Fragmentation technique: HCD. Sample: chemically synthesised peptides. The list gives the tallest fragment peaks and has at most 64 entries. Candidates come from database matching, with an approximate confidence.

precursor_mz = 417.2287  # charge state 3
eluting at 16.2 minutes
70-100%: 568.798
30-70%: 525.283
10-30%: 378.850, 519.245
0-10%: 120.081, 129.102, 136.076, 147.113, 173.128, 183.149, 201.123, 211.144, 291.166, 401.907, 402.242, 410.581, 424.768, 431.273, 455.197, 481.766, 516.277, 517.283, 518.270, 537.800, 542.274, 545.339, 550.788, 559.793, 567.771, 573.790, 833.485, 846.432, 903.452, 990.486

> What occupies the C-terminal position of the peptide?
Lysine, K.

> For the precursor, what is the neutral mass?
1248.664 Da, obtained as 3 × (m/z − 1.00728).

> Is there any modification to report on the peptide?
None to report.

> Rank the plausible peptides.
ISSETVRSVGSK
Chance of being right: 99%

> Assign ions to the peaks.
y1-H2O = 129.102 | y1 = 147.113 | a2 = 173.128 | b2 = 201.123 | y3 = 291.166 | y9^2 = 481.766 | y10-H2O^2 = 516.277 | y10^2 = 525.283 | y11-H2O^2 = 559.793 | y11^2 = 568.798 | y8 = 833.485

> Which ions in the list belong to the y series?
y1, y3, y8, y9, y10 and y11.

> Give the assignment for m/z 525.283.
The peak at m/z 525.283 is assigned to y10^2, which represents the last 10 residues (SETVRSVGSK), charge 2+.